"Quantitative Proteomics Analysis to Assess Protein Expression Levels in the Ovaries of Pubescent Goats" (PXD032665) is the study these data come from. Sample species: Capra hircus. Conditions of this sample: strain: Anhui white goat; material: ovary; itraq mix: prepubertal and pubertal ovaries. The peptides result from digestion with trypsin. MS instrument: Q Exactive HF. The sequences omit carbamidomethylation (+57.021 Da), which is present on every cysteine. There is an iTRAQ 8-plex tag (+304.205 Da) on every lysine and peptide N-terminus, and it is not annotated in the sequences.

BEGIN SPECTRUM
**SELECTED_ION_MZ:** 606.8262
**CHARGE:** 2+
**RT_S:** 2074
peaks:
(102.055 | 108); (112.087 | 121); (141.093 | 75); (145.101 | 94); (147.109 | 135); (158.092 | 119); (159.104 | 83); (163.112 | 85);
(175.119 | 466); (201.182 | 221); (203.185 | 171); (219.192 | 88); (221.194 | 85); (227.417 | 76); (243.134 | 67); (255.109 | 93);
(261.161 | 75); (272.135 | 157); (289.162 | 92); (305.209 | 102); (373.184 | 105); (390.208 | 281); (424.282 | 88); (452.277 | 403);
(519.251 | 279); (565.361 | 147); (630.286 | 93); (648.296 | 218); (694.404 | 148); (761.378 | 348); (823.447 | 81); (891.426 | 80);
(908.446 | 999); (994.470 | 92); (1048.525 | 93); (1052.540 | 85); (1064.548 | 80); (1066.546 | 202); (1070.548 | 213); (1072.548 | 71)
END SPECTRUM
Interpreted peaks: 102.06 (immonium E) | 112.09 (immonium R-NH3) | 158.09 (y1-NH3) | 175.12 (y1) | 243.13 (internal LE) | 272.14 (y2-NH3) | 289.16 (y2) | 305.21 (tag ion) | 373.18 (y3-NH3) | 390.21 (y3) | 424.28 (a1) | 452.28 (b1) | 519.25 (y4) | 565.36 (b2) | 630.29 (y5-H2O) | 648.30 (y5) | 694.40 (b3) | 761.38 (y6) | 823.45 (b4)
Possible sequences:
- FLEETNR (0.99)
PTMs: only the fixed ones; Calculated mass: 1211.6453 Da; Error: -6.1 ppm; Bonds covered: 6 of 6; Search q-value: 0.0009; Protein match: Cullin-4B (CUL4B, A0A452FK65)